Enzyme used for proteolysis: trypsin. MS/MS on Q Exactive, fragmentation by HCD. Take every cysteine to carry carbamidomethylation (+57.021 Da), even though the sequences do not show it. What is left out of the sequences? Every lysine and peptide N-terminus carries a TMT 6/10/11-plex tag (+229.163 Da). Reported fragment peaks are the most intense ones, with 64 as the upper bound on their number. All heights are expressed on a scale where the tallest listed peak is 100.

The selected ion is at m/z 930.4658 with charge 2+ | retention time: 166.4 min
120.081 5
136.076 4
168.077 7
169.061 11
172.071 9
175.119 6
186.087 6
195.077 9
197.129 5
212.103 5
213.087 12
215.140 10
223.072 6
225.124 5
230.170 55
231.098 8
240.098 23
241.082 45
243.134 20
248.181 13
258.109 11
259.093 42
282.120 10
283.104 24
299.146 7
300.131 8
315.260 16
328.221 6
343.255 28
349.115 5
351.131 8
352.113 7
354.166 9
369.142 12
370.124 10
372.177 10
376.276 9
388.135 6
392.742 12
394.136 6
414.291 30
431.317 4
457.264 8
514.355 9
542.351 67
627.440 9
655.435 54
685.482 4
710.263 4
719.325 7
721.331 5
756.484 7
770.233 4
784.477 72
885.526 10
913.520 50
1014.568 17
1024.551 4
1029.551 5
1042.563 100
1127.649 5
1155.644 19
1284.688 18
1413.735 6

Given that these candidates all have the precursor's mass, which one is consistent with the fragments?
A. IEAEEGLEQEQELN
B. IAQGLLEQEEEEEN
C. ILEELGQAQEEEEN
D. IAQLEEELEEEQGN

D (IAQLEEELEEEQGN). Ion types: b and y; matched: 1 for A, 3 for B, 1 for C and 10 for D.

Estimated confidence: high, 90%
Assigned peaks: 343.255 (b1+), 414.291 (b2+), 542.351 (b3+), 655.435 (b4+), 784.477 (b5+), 913.520 (b6+), 1042.563 (b7+), 1155.644 (b8+), 1284.688 (b9+), 1413.735 (b10+), 172.071 (y2-H2O+), 300.131 (y3-H2O+), 1024.551 (b7-H2O+), 315.260 (a1+), 514.355 (a3+), 627.440 (a4+), 756.484 (a5+), 885.526 (a6+), 1014.568 (a7+), 1127.649 (a8+), 186.087 (internal-QG), 215.140 (internal-LE-CO), 225.124 (internal-LE-H2O), 231.098 (internal-EE-CO), 240.098 (internal-EQ-H2O), 241.082 (internal-EE-H2O), 243.134 (internal-LE), 258.109 (internal-EQ), 259.093 (internal-EE), 354.166 (internal-LEE-H2O), 370.124 (internal-EEE-H2O), 372.177 (internal-LEE), 388.135 (internal-EEE), 230.170 (intact tag)